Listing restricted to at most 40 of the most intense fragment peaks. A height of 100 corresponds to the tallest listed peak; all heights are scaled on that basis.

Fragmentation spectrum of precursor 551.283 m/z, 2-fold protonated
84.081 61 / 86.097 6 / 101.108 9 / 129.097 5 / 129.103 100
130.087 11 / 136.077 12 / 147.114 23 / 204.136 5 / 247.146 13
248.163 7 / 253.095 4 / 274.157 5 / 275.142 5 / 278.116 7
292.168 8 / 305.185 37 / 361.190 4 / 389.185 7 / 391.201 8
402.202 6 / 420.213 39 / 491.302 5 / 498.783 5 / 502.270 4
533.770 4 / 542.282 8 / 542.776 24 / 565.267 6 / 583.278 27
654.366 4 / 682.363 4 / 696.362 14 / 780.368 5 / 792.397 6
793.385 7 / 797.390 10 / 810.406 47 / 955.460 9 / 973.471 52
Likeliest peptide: KYNLYN[+0.9840]GTK [very strong, 99%]
PTMs: deamidation on N6
Elemental formula: C50H76N12O16
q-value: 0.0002
Observed mass: 1100.551 Da
Labelled peaks: {"129.103": "y1-18", "84.081": "imm(K-17)", "973.471": "y8", "810.406": "y7", "420.213": "y4", "305.185": "y3", "583.278": "y5", "542.776": "precursor-17^2", "147.114": "y1", "696.362": "y6", "136.077": "imm(Y)", "130.087": "y1-17", "797.390": "b6", "955.460": "b8", "101.108": "a1", "292.168": "b2", "542.282": "precursor-18^2", "391.201": "YNL internal", "248.163": "y2", "278.116": "YN internal", "793.385": "y7-17", "389.185": "b3-17", "402.202": "y4-18", "792.397": "y7-18", "86.097": "imm(L/I)", "565.267": "y5-18", "275.142": "b2-17", "274.157": "b2-18", "780.368": "b6-17", "682.363": "b5", "654.366": "a5", "502.270": "b4-17"}

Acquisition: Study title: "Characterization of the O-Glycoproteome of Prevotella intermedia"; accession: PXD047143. Organism: Prevotella intermedia ATCC 25611 = DSM 20706. Proteins were digested with trypsin. Instrument used: Orbitrap Fusion Lumos.